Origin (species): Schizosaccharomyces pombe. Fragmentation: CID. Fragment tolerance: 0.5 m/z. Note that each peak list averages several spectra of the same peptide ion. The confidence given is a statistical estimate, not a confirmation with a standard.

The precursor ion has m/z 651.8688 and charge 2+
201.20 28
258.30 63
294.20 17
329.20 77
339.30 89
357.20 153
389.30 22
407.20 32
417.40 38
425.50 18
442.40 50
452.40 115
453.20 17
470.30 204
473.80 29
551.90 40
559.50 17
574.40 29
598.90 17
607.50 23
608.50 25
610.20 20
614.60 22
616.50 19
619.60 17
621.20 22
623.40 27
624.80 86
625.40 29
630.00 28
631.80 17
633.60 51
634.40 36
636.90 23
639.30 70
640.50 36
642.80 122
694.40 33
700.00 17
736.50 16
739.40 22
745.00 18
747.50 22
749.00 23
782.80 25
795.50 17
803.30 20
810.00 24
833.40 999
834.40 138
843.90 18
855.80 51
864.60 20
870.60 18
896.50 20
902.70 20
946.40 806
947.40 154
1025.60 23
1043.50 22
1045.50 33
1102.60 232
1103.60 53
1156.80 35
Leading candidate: SLGVLPEEAFIK - confident, 99%
Chemical formula: C61H99N13O18
Bonds covered: 9 of 11
Protein match: Structural maintenance of chromosomes protein 3 (psm3, O42649)
Location: 933-944
Residues whose order the peaks leave open: P6-E7, E8-A9
Explained peaks:
m/z 201.20: b2
m/z 258.30: b3
m/z 329.20: a4
m/z 339.30: b4-H2O
m/z 357.20: b4
m/z 389.30: y3-H2O
m/z 407.20: y3
m/z 417.40: y7^2
m/z 442.40: a5
m/z 452.40: b5-H2O
m/z 453.20: b5-H2O isotope
m/z 470.30: b5
m/z 473.80: y8^2
m/z 551.90: y10^2
m/z 607.50: y5
m/z 608.50: y11^2
m/z 642.80: parent-H2O^2
m/z 833.40: y7
m/z 834.40: y7 isotope
m/z 896.50: b9
m/z 946.40: y8
m/z 947.40: y8 isotope
m/z 1025.60: b10-H2O
m/z 1043.50: b10
m/z 1045.50: y9
m/z 1102.60: y10
m/z 1103.60: y10 isotope
m/z 1156.80: b11